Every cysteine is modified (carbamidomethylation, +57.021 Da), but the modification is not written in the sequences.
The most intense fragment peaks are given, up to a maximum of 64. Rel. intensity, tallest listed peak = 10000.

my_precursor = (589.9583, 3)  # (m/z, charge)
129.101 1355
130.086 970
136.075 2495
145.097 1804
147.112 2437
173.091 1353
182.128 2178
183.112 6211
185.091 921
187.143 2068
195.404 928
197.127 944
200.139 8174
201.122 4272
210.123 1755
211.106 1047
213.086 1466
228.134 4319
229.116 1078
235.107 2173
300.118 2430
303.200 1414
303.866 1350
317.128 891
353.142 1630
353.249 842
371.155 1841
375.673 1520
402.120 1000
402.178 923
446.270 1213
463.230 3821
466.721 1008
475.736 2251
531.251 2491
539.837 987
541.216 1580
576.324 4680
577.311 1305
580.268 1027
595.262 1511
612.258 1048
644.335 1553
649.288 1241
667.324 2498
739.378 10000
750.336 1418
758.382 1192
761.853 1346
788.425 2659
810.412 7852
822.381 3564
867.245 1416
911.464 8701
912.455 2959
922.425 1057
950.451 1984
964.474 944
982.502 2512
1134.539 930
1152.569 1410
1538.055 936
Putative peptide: QVPDSASTATAYLCGVK
ID confidence: near certain, 99%
Modified residues: only the fixed ones | Elemental formula: C75H122N20O27S | Monoisotopic mass: 1766.8509 Da | Mass error: +1.2 ppm | Intensity explained: 57% | Backbone bonds with an ion: 9 of 16 | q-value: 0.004 | Neutral mass: 1766.853 Da
Peak labels:
129.101 1355 "y1-H2O"
130.086 970 "y1-NH3"
136.075 2495 "Imm-Y"
145.097 1804 "TA-CO internal"
147.112 2437 "y1"
173.091 1353 "TA internal"
182.128 2178 "?"
183.112 6211 "?"
185.091 921 "PD-CO internal"
187.143 2068 "?"
195.404 928 "?"
197.127 944 "VP internal"
200.139 8174 "a2"
201.122 4272 "?"
210.123 1755 "b2-H2O"
211.106 1047 "b2-NH3"
213.086 1466 "PD internal"
228.134 4319 "b2"
229.116 1078 "?"
235.107 2173 "AY internal"
300.118 2430 "PDS internal"
303.200 1414 "y3"
303.866 1350 "?"
317.128 891 "CGV internal"
353.142 1630 "?"
353.249 842 "?"
371.155 1841 "PDSA internal"
375.673 1520 "?"
402.120 1000 "?"
402.178 923 "?"
446.270 1213 "?"
463.230 3821 "y4"
466.721 1008 "?"
475.736 2251 "?"
531.251 2491 "?"
539.837 987 "?"
541.216 1580 "?"
576.324 4680 "y5"
577.311 1305 "?"
580.268 1027 "b6-H2O"
595.262 1511 "?"
612.258 1048 "?"
644.335 1553 "?"
649.288 1241 "?"
667.324 2498 "?"
739.378 10000 "y6"
750.336 1418 "?"
758.382 1192 "?"
761.853 1346 "y15-H2O^2"
788.425 2659 "?"
810.412 7852 "y7"
822.381 3564 "?"
867.245 1416 "?"
911.464 8701 "y8"
912.455 2959 "?"
922.425 1057 "?"
950.451 1984 "?"
964.474 944 "y9-H2O"
982.502 2512 "y9"
1134.539 930 "?"
1152.569 1410 "y11-H2O"
1538.055 936 "?"

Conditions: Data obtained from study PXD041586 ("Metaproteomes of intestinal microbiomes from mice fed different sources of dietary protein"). The sample: strain: C57BL/6J; material: feces; treatment: 20% casein protein diet. Proteins were proteolysed with trypsin. The mass spectrometer used was Q Exactive HF, with HCD as the fragmentation method.